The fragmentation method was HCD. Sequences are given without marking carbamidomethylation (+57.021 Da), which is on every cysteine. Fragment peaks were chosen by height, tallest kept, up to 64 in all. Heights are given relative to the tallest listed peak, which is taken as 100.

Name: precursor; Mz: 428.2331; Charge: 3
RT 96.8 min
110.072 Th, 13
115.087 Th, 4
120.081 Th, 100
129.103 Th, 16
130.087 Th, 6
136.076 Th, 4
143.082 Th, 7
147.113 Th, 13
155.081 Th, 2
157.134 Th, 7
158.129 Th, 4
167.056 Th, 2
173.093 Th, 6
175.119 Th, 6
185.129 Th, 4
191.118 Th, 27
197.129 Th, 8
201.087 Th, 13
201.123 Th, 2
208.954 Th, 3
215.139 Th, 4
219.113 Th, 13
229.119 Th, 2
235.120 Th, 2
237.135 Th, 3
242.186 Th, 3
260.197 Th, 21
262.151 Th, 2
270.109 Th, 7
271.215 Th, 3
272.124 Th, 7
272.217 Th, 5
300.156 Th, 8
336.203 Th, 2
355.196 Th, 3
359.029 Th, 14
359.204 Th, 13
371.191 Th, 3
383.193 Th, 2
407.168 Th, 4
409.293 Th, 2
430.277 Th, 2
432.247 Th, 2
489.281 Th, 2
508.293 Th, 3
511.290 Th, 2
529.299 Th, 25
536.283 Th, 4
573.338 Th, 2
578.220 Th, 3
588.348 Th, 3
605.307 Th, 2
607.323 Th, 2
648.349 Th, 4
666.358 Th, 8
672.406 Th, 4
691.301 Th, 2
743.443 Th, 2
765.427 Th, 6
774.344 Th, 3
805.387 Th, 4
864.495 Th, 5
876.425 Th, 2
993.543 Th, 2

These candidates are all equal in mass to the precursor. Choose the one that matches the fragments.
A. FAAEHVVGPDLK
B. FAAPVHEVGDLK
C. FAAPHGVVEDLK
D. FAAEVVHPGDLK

The answer is D, FAAEVVHPGDLK.

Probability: 99%
Fragment ions: y1 = 147.113; y2 = 260.197; y4 = 432.247; y5 = 529.299; y6 = 666.358; y7 = 765.427; y8 = 864.495; y9 = 993.543; b2 = 219.113; y1-H2O = 129.103; y1-NH3 = 130.087; y2-H2O = 242.186; y5-H2O = 511.290; y6-H2O = 648.349; a2 = 191.118; int AA-CO = 115.087; int AA = 143.082; int PG = 155.081; int AE-CO = 173.093; int AE = 201.087; int EV-CO = 201.123; int EV = 229.119; int HP = 235.120; int VH = 237.135; int PGD = 270.109; int AAE = 272.124; int AEV = 300.156; int VVH = 336.203; int AAEV = 371.191; int PGDL = 383.193; int HPGD = 407.168; immonium H = 110.072; immonium F = 120.081